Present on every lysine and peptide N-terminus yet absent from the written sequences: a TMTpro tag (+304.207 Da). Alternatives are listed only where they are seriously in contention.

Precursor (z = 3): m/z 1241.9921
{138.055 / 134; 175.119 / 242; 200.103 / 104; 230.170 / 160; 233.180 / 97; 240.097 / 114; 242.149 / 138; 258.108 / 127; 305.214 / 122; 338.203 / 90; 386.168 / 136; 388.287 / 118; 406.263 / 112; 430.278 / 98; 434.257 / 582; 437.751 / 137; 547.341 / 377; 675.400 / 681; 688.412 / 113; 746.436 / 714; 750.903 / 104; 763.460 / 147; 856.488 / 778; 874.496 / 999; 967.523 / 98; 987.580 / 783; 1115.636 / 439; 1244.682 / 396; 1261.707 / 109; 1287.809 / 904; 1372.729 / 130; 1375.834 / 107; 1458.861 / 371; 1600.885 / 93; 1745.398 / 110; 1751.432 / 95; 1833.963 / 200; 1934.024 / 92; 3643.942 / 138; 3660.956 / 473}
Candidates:
  ELQAQLQEQQVQVEM[+15.9949]DMSKPDLTAALR | 55%
  ELQAQLQEQQVQVEMDM[+15.9949]SKPDLTAALR | 40%
Positional isomers that this scan does not fully resolve.
Measured neutral mass: 3722.954 Da
Assignments, assuming the first:
m/z 175.119: y1
m/z 430.278: y4
m/z 856.488: y8
m/z 1375.834: y10
m/z 688.412: y10++
m/z 434.257: b1
m/z 547.341: b2
m/z 675.400: b3
m/z 746.436: b4
m/z 874.496: b5
m/z 987.580: b6
m/z 1115.636: b7
m/z 1244.682: b8
m/z 1372.729: b9
m/z 1833.963: y14-CH4SO
m/z 406.263: a1
m/z 200.103: int QA
m/z 240.097: int QE-H2O
m/z 242.149: int LQ
m/z 258.108: int QE
m/z 386.168: int QEQ
m/z 305.214: intact tag

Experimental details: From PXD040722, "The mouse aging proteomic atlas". Sample from Mus musculus. Recorded for this sample: strain: C57BL/6J; genotype: wild type; mixed in run: ages 6, 15, 24 and 30 months. Digest: trypsin. Data were collected on Orbitrap Fusion Lumos.